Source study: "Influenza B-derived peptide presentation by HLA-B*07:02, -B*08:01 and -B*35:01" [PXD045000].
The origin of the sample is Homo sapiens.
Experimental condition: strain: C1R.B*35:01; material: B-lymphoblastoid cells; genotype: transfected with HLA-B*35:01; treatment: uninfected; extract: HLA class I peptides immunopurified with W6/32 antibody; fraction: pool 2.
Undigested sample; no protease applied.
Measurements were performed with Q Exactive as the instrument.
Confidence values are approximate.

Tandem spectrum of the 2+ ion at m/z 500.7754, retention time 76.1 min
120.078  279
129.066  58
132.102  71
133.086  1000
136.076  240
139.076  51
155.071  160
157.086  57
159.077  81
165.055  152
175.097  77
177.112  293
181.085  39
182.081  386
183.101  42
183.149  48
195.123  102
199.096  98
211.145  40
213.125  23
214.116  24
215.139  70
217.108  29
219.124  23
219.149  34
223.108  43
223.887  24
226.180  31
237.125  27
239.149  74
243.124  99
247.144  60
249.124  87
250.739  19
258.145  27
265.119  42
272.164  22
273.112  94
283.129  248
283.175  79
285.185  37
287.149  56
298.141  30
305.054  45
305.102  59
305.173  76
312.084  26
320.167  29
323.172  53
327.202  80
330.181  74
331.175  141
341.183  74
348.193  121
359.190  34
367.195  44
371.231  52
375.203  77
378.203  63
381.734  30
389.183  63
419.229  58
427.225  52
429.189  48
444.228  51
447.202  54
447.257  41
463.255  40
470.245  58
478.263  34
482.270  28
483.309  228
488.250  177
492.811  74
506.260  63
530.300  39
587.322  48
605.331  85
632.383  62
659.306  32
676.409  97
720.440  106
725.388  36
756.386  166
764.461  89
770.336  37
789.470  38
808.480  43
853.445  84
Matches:
1. SAVTFVLTY [confident, 99%]
Elemental formula: C48H73N9O14; Intensity explained: 25%; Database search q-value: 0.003; Protein's organism: Homo sapiens; Observed mass: 999.536 Da; Order not shown by the fragments: S1-A2
Explained peaks: immonium Y = 136.076; b2 = 159.077; y1 = 182.081; b3 = 258.145; y2-H2O = 265.119; y2 = 283.129; int(VTF-H2O) = 330.181; b4-H2O = 341.183; int(VTF) = 348.193; b4 = 359.190; y3-H2O = 378.203; int(AVTF) = 419.229; int(VTFV) = 447.257; a5 = 478.263; b5-H2O = 488.250; b5 = 506.260; b6-H2O = 587.322; b6 = 605.331; y6-H2O = 725.388